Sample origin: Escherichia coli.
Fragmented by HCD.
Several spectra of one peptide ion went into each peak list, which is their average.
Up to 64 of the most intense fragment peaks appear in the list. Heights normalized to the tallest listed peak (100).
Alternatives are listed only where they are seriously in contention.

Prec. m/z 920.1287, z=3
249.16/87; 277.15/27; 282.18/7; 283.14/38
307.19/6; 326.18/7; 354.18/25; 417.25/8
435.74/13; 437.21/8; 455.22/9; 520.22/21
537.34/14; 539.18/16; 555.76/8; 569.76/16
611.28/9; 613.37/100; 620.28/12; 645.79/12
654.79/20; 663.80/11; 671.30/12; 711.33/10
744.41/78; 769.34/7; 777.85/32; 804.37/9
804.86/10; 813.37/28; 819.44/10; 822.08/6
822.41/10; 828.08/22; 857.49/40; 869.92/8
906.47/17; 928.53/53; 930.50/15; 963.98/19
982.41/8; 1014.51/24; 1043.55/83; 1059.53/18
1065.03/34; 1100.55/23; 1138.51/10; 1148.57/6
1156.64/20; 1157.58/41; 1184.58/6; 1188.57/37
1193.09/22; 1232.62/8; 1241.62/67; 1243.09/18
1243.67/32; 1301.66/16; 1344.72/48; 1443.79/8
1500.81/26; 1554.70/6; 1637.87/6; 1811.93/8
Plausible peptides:
#1 LYPANATTN(+0.98)SSHGVTSIDAIMPVLER (99%)
Formula: C119H192N32O41S
Monoisotopic mass: 2757.3643 Da
Share of listed intensity explained: 70%
Taxon: Escherichia coli
Order taken from the database: L1-Y2, P22-V23, L24-R26
Annotation: 249.16 a_2 | 277.15 b_2 | 283.14 internal-PAN | 307.19 y_5^2+ | 354.18 internal-PANA | 417.25 y_3 | 455.22 internal-PANAT | 613.37 y_5 | 744.41 y_6 | 819.44 y_15^2+ | 828.08 y_24^3+ | 857.49 y_7 | 906.47 y_17^2+ | 928.53 y_8 | 963.98 y_18^2+ | 1014.51 y_19^2+ | 1043.55 y_9 | 1065.03 y_20^2+ | 1100.55 y_21^2+ | 1148.57 y_22-H2O^2+ | 1156.64 y_10 | 1157.58 y_22^2+ | 1184.58 y_23-NH3^2+ | 1193.09 y_23^2+ | 1232.62 y_24-H2O^2+ | 1241.62 y_24^2+ | 1243.67 y_11 | 1344.72 y_12 | 1443.79 y_13 | 1500.81 y_14 | 1637.87 y_15 | 1811.93 y_17